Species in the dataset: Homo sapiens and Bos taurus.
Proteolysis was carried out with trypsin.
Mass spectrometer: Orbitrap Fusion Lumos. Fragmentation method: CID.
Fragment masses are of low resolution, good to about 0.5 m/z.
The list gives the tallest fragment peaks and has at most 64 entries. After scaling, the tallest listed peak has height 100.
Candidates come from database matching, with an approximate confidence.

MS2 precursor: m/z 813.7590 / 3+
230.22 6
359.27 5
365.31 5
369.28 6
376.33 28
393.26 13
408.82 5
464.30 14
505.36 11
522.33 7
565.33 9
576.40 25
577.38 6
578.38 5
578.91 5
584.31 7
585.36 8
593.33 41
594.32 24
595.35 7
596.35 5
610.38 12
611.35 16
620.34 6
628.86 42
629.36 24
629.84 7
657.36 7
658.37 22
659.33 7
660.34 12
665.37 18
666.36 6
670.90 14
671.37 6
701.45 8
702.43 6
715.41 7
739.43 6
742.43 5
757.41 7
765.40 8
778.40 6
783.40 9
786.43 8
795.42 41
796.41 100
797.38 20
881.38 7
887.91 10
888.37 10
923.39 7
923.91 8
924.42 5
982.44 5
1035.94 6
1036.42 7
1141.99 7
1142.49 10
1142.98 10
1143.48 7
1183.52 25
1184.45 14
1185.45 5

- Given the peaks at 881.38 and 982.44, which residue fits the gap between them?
  The two peaks differ by 101.06; this matches threonine (T), residue mass 101.05.

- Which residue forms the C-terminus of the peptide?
  Arginine [R].

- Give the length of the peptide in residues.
  A total of 20 residues.

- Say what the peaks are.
  369.28 [y3]; 408.82 [b3++]; 576.40 [y5-H2O]; 628.86 [b8++]; 657.36 [b9++]; 665.37 [y6]; 666.36 [y6 iso1]; 715.41 [b2]; 881.38 [y8]; 887.91 [b14++]; 923.91 [b15++]; 982.44 [y9]; 1035.94 [b17++]; 1183.52 [y12]; 1184.45 [y12 iso1]

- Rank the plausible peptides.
  (tmt)-QK(tmt)TPGNGDGGSTSEAPQPPR
Assignment confidence: high

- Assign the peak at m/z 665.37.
  The peak at m/z 665.37 comes from y6, that is, the last 6 residues (APQPPR), charge 1+.